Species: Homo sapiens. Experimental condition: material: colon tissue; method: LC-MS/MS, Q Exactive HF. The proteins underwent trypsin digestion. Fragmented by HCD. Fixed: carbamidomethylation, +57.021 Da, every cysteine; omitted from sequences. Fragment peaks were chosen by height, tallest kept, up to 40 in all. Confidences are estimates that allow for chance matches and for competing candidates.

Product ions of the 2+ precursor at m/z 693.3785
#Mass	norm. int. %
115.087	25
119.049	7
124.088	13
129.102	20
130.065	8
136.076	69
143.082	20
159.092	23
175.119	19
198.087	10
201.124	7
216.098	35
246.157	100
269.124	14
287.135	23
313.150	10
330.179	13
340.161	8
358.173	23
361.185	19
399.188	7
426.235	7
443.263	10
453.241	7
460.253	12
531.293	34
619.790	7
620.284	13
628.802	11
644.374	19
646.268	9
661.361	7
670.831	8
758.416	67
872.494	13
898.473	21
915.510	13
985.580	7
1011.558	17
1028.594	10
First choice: AASGALR(cit)NLAVDAR (99%)
Molecular formula: C57H100N20O20
Precursor error: +0.1 ppm
Share of listed intensity explained: 67%
Bond coverage: 11 of 13
Protein: Catenin delta-1 (CTNND1, O60716)
Fragment matches: 175.119 -> y1; 246.157 -> y2; 361.185 -> y3; 460.253 -> y4; 531.293 -> y5; 644.374 -> y6; 758.416 -> y7; 915.510 -> y8; 1028.594 -> y9; 143.082 -> b2; 287.135 -> b4; 358.173 -> b5; 898.473 -> y8-NH3; 1011.558 -> y9-NH3; 269.124 -> b4-H2O; 340.161 -> b5-H2O; 453.241 -> b6-H2O; 115.087 -> a2; 330.179 -> a5; 198.087 -> int. ASG-H2O; 216.098 -> int. ASG